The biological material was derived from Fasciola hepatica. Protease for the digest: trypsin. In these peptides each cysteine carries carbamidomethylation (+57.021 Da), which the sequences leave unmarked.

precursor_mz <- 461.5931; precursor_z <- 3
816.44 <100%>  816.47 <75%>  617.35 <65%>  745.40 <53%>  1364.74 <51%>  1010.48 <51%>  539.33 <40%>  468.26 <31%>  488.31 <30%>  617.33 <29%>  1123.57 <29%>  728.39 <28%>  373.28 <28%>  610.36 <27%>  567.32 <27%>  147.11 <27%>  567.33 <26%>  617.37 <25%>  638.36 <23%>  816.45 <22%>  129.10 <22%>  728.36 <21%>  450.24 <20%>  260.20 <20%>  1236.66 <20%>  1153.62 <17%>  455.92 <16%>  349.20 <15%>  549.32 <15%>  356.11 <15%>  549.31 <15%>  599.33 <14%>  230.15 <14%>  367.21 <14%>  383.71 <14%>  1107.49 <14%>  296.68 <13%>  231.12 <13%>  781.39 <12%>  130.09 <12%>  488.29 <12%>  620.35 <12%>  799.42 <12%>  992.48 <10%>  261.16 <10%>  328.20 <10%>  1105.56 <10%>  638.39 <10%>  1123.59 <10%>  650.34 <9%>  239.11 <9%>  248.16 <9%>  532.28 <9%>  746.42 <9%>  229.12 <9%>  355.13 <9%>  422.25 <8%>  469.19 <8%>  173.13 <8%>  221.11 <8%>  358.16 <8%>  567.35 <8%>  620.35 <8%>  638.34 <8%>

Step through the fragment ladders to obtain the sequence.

From precursor m/z 461.5931 and charge 3+, the neutral mass comes to 1381.757 Da.

From a start of water plus a proton (19.018), the y ions read from the C-terminal end:
y1 147.11: +128.09 = K
y2 260.20: +113.09 = L/I
y3 373.28: +113.08 = L/I
y4 488.31: +115.03 = D
y5 617.35: +129.04 = E
y6 745.40: +128.05 = Q
y7 816.45: +71.05 = A
y(n) 1153.62: +337.17 = a gap that this step does not resolve
Last y ion to MH+: 229.14 = perhaps K + T (order unknown)

b ions read from the N-terminal end; the starting point is a proton (1.007):
b2 230.15: +229.14 = perhaps K + T (order unknown)
b3 367.21: +137.06 = H
b4 468.26: +101.05 = T
b5 567.33: +99.07 = V
b6 638.36: +71.03 = A
b(n) 1010.48: +372.12 = a gap that this step does not resolve
b(n) 1123.57: +113.09 = L/I
b(n) 1236.66: +113.09 = L/I
Step from the last b ion to MH+ less water: 128.09 = K

Combined: <229.14>HTVAQEDLLK. These steps give only the mass of each gap. Read L as L or I.

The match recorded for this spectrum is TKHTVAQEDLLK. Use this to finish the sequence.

TK weighs 229.143, for the gap of 229.14.
Total: 1381.757 Da calculated, 1381.757 Da from the precursor.

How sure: secure, 99%
Interpreted peaks: 129.10 = y1-18, 130.09 = y1-17, 147.11 = y1, 229.12 = DL internal, 230.15 = b2, 239.11 = HT internal, 260.20 = y2, 349.20 = b3-18, 358.16 = EDL internal, 367.21 = b3, 373.28 = y3, 383.71 = b7^2, 450.24 = b4-18, 455.92 = prec-17^3, 468.26 = b4, 488.31 = y4, 539.33 = a5, 549.31 = b5-18, 567.33 = b5, 599.33 = y5-18, 617.35 = y5, 620.35 = b6-18, 638.36 = b6, 728.39 = y6-17, 745.40 = y6, 799.42 = y7-17, 816.45 = y7, 992.48 = b9-18, 1010.48 = b9, 1105.56 = b10-18, 1123.57 = b10, 1153.62 = y10, 1236.66 = b11